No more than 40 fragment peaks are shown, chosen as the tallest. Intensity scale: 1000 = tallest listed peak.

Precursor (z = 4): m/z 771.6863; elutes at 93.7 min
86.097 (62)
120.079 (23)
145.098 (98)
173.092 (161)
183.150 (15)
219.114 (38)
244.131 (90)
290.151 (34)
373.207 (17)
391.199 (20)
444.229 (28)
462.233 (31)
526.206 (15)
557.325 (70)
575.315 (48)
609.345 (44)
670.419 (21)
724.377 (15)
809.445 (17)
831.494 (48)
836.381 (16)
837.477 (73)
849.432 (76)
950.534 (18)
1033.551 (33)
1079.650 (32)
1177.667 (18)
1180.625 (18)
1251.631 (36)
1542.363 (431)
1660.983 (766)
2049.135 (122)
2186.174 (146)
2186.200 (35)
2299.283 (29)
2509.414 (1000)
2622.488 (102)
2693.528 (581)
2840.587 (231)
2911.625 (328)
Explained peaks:
y6: 670.419
y10: 1079.650
y15: 1660.983
y18: 2049.135
y19: 2186.174
y20: 2299.283
y22: 2509.414
y23: 2622.488
y24: 2693.528
y25: 2840.587
y26: 2911.625
b2: 173.092
b3: 244.131
b4: 391.199
b5: 462.233
b6: 575.315
b5-H2O: 444.229
a2: 145.098
precursor^2: 1542.363
internal AF: 219.114
internal AAF: 290.151
internal HC(cam)ID: 526.206
Imm-L/I: 86.097
Imm-F: 120.079
Best match: TAAFALPILHC(cam)IDPAKREPQALILAPTR [90%]
Chemical formula: C140H231N39O37S
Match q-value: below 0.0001
Order not fixed by the main ion series: T1-A2, P7-I8, C11-D13, P14-E18, P19-L22, I23-R28

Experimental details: This one is from Pseudomonas fluorescens. Sample conditions: material: cells; medium: BHI broth; time: 24 h growth; extract: whole-cell lysate, tryptic digest. Proteolysis: trypsin. Mass spectrometer used: TripleTOF 6600.